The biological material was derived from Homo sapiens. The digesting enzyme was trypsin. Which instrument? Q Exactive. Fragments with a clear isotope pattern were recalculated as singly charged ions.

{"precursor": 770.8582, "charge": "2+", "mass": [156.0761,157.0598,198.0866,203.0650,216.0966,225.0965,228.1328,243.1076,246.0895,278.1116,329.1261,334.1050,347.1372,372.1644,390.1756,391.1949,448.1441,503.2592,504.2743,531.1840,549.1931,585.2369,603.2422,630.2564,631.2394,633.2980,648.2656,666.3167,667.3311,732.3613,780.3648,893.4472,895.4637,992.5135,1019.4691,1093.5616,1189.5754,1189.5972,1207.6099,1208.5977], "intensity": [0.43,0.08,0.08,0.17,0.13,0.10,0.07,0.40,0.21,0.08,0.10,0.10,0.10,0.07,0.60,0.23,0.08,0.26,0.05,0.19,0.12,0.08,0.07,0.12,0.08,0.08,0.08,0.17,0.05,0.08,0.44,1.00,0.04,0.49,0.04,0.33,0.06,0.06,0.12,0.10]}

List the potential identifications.
1. SDMNTVLNYIFSH [confident, 99%]

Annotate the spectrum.
y1: 156.0761
NT-18 internal: 198.0866
b2: 203.0650
NT internal: 216.0966
y2-18: 225.0965
LN internal: 228.1328
y2: 243.1076
MN internal: 246.0895
NY internal: 278.1116
MNT-18 internal: 329.1261
b3: 334.1050
MNT internal: 347.1372
y3-18: 372.1644
y3: 390.1756
LNY internal: 391.1949
b4: 448.1441
y4: 503.2592
b5-18: 531.1840
b5: 549.1931
b6-18: 630.2564
b6-17: 631.2394
b6: 648.2656
y5: 666.3167
y6: 780.3648
y7: 893.4472
y8: 992.5135
y9: 1093.5616
y10-18: 1189.5972
y10: 1207.6099